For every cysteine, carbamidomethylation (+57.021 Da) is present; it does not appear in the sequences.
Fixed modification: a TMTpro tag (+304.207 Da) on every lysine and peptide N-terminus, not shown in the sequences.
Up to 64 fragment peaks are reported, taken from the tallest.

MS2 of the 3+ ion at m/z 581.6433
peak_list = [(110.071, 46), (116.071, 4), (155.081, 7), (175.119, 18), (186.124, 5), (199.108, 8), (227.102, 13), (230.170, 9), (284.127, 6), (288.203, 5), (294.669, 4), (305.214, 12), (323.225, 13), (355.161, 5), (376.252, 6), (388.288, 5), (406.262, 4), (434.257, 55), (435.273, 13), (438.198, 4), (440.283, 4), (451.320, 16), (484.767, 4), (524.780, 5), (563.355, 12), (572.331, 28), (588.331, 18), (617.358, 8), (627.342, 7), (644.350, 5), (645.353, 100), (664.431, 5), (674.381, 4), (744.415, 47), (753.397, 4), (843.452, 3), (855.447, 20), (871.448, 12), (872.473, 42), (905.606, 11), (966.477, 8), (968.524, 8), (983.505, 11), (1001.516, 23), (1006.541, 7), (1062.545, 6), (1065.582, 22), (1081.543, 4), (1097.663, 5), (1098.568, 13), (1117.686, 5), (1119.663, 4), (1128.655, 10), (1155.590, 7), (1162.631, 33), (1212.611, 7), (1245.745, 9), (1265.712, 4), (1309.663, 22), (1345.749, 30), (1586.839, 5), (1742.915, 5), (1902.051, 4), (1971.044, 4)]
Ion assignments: {"imm H": 110.071, "PG internal": 155.081, "y1": 175.119, "PE-28 internal": 199.108, "PE internal": 227.102, "y2": 288.203, "whole tag": 305.214, "PEQ internal": 355.161, "a1": 406.262, "b1": 434.257, "y3": 435.273, "PGGPE internal": 438.198, "y4": 572.331, "b3": 588.331, "a4": 617.358, "b4-18": 627.342, "b4": 645.353, "y6": 744.415, "a6": 843.452, "y7-17": 855.447, "b6": 871.448, "y7": 872.473, "y8-18": 983.505, "y8": 1001.516, "y9-17": 1081.543, "y9": 1098.568, "y10": 1155.590, "y11": 1212.611, "y12": 1309.663, "p": 1742.915}
Suggested sequence: EPGGPEQATHFIR
Confidence in the match: 99%
Formula: C71[13C]7H120N20[15N]2O23
Calculated monoisotopic mass: 1741.9072 Da
Precursor mass error: +0.5 ppm
Intensity explained: 66%
Bonds covered: 11 of 12
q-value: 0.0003
From protein: Atrial natriuretic peptide receptor 2 (Npr2, P16067)
Measured neutral mass: 1741.908 Da
Stretches of unproven order: A8-T9

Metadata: Organism: Rattus norvegicus. Experimental condition: material: hippocampus; time: young adult (8 weeks old at start); tmt mix: ethanol gavage and water gavage rats; fraction: 15. The proteins had been digested by trypsin. Acquisition was done on Q Exactive HF.